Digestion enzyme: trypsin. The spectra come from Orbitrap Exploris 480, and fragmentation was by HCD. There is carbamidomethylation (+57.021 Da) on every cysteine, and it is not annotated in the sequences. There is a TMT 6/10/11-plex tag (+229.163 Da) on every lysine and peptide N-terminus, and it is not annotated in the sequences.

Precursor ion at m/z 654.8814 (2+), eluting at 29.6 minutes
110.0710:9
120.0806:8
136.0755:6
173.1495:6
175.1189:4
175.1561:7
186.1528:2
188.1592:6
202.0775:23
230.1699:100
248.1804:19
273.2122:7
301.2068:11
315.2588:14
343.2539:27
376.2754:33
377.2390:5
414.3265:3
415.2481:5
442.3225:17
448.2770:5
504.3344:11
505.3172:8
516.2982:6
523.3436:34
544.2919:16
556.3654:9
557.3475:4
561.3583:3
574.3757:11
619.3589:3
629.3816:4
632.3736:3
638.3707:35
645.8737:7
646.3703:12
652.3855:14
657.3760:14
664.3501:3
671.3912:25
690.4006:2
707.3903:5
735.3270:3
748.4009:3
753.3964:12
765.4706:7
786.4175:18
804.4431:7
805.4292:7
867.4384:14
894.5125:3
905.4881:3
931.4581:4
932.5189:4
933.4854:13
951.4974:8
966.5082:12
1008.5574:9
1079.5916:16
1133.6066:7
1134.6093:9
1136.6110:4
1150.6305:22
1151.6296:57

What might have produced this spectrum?
AFLENEK (0.99)

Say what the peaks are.
imm(F) 120.08, whole tag 230.17, a1 273.21, b1 301.21, y1 376.28, b2 448.28, y2 505.32, b3 561.36, y3 619.36, precursor-H2O 2+ 645.87, precursor-NH3 2+ 646.37, b4 690.40, y4 748.40, b5 804.44, a6 905.49, b6 933.49, y6 1008.56

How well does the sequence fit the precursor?
The mass error is -0.6 ppm, as the calculated m/z is 654.8818.